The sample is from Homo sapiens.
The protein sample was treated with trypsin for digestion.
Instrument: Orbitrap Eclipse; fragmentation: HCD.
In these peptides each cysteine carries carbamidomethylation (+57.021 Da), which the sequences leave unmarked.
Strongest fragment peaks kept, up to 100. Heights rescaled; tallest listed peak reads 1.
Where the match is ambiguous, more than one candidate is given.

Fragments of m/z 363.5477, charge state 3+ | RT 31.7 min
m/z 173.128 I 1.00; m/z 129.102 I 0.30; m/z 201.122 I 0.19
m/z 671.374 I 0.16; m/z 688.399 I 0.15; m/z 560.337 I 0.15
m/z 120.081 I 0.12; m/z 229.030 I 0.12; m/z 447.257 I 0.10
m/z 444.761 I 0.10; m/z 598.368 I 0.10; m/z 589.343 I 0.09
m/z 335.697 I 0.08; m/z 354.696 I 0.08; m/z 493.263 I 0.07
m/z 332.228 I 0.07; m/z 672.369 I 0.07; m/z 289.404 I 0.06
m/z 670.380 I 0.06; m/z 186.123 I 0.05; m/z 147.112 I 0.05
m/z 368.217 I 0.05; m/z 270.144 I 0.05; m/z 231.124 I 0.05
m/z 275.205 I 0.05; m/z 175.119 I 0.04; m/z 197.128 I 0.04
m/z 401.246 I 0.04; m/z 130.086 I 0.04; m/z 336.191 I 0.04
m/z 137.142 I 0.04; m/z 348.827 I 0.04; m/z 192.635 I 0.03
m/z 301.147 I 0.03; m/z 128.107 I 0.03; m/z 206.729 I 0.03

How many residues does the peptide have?
10 residues.

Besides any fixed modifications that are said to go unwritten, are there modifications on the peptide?
No, none to report.

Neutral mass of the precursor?
That works out to 1087.621 Da: (m/z − 1.00728) × 3.

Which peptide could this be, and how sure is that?
TVSLQIDGKK [99%]

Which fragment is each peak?
173.128 is a2 | 129.102 is y1-H2O | 201.122 is b2 | 671.374 is y6-NH3 | 688.399 is y6 | 560.337 is y5 | 447.257 is y4 | 444.761 is y8++ | 335.697 is y6-H2O++ | 332.228 is y3 | 670.380 is y6-H2O | 186.123 is int. GK | 147.112 is y1 | 270.144 is b3-H2O | 275.205 is y2 | 401.246 is b4 | 130.086 is y1-NH3 | 336.191 is y6-NH3++ | 301.147 is int. DGK

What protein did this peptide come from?
GTP-binding protein Di-Ras2 (DIRAS2, Q96HU8), residues 173 to 182.